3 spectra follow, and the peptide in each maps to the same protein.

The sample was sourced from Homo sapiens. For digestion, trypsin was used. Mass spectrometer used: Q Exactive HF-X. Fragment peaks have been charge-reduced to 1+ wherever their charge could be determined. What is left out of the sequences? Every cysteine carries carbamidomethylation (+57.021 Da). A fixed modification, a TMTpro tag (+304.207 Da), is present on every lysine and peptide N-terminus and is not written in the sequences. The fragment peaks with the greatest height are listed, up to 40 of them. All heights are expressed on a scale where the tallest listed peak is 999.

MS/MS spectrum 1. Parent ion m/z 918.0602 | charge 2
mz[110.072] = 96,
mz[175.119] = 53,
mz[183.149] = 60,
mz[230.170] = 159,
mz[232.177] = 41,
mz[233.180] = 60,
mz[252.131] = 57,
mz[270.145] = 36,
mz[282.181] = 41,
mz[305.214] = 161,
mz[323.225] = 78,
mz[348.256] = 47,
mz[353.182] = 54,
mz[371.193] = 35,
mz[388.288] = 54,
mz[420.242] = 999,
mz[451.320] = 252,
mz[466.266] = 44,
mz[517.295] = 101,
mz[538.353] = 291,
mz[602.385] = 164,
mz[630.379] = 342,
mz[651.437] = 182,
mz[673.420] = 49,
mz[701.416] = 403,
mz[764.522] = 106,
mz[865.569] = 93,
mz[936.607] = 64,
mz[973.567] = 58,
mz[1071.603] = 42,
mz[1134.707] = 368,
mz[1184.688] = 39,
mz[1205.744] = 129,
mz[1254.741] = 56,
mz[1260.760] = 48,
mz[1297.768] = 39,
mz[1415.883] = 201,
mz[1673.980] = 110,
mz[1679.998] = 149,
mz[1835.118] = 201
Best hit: DPIAPTATLLSK
Certainty: confident
Labelled peaks:
| m/z | ion |
|---|---|
| 451.320 | y1 |
| 538.353 | y2 |
| 651.437 | y3 |
| 764.522 | y4 |
| 865.569 | y5 |
| 936.607 | y6 |
| 1134.707 | y8 |
| 1205.744 | y9 |
| 1415.883 | y11 |
| 420.242 | b1 |
| 517.295 | b2 |
| 630.379 | b3 |
| 701.416 | b4 |
| 1071.603 | b8 |
| 1184.688 | b9 |
| 1297.768 | b10 |
| 602.385 | a3 |
| 673.420 | a4 |
| 1835.118 | precursor |
| 270.145 | APT internal |
| 282.181 | PIA internal |
| 371.193 | PTAT internal |
| 305.214 | whole tag |

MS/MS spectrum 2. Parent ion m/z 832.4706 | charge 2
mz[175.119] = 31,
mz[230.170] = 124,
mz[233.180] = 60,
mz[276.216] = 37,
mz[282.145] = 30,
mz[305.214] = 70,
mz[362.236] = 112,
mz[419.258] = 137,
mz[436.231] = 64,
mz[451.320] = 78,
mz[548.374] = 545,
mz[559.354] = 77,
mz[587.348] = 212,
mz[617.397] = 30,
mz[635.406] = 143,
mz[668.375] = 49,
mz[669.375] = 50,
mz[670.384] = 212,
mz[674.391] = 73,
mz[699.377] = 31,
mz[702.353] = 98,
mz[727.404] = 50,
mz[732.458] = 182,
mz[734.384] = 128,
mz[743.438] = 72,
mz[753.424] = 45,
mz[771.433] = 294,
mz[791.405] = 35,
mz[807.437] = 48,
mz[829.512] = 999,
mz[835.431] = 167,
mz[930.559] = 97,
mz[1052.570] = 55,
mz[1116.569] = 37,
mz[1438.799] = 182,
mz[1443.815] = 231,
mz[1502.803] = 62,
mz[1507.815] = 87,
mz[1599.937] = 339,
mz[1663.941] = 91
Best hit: GGPAM(ox)TPPSPK
Certainty: confident
Labelled peaks:
| m/z | ion |
|---|---|
| 451.320 | y1 |
| 548.374 | y2 |
| 635.406 | y3 |
| 732.458 | y4 |
| 829.512 | y5 |
| 930.559 | y6 |
| 362.236 | b1 |
| 419.258 | b2 |
| 587.348 | b4 |
| 734.384 | b5 |
| 835.431 | b6 |
| 1116.569 | b9 |
| 617.397 | y3-H2O |
| 670.384 | b5-CH4SO |
| 771.433 | b6-CH4SO |
| 1052.570 | b9-CH4SO |
| 559.354 | a4 |
| 807.437 | a6 |
| 1663.941 | precursor |
| 282.145 | PPS internal |
| 305.214 | whole tag |

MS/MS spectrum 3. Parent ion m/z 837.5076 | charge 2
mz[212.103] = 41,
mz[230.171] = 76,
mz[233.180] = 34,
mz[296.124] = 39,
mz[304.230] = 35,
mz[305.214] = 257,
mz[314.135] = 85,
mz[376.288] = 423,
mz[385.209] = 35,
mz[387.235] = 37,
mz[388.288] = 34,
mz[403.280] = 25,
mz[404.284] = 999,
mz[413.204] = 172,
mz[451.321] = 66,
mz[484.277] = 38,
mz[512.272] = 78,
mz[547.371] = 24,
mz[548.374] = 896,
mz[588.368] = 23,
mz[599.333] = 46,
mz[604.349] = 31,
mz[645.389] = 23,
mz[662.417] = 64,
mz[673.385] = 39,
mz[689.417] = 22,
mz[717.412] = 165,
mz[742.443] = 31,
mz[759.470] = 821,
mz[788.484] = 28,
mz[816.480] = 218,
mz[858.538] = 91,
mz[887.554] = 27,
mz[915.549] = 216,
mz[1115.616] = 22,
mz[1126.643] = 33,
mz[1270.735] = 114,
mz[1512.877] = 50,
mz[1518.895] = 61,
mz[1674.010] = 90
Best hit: VPSEVVPNPK
Certainty: confident
Labelled peaks:
| m/z | ion |
|---|---|
| 451.321 | y1 |
| 548.374 | y2 |
| 662.417 | y3 |
| 759.470 | y4 |
| 858.538 | y5 |
| 1270.735 | y9 |
| 404.284 | b1 |
| 588.368 | b3 |
| 717.412 | b4 |
| 816.480 | b5 |
| 915.549 | b6 |
| 1126.643 | b8 |
| 645.389 | y3-NH3 |
| 742.443 | y4-NH3 |
| 376.288 | a1 |
| 689.417 | a4 |
| 788.484 | a5 |
| 887.554 | a6 |
| 1674.010 | precursor |
| 212.103 | PN internal |
| 296.124 | PSE-H2O internal |
| 314.135 | PSE internal |
| 413.204 | PSEV internal |
| 512.272 | PSEVV internal |
| 305.214 | whole tag |

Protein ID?
Nascent polypeptide-associated complex subunit alpha, muscle-specific form (NACA, E9PAV3).